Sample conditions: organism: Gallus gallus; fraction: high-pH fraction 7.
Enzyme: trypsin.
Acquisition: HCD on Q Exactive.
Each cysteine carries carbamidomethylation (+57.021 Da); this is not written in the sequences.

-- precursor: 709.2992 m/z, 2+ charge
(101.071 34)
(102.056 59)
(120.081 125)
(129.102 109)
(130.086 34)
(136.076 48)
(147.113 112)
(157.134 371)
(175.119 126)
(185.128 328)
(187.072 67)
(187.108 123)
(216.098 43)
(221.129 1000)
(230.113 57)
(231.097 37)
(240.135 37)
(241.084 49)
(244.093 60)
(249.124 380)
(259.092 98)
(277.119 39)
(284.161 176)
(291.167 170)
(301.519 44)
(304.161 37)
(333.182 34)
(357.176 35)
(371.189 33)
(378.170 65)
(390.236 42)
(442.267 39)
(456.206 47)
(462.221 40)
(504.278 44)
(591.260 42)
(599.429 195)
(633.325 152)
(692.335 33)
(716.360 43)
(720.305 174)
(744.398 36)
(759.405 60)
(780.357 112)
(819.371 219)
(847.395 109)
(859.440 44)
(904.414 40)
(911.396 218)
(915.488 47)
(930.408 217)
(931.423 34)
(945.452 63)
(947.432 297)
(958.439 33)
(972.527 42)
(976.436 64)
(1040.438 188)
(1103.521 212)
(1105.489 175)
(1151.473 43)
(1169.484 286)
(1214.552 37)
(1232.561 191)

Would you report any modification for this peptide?
Yes, the peptide is modified: oxidation on M6.

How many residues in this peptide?
It contains 12 residues.

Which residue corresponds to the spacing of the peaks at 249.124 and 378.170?
The step is 129.046; glutamate (E) has residue mass 129.043 and matches it.

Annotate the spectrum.
y1 147.113 | y3 291.167 | y4 390.236 | y5 504.278 | y6 633.325 | y7 780.357 | y8 911.396 | y8++ 456.206 | y9 1040.438 | y10 1169.484 | b2 249.124 | b3 378.170 | y1-H2O 129.102 | y1-NH3 130.086 | y7-CH4SO 716.360 | y8-CH4SO 847.395 | y9-CH4SO 976.436 | y10-CH4SO 1105.489 | y10-H2O 1151.473 | a2 221.129 | imm. E 102.056 | imm. F 120.081

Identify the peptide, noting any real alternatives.
TFEEMM(ox)ENVGSK (secure, 98%)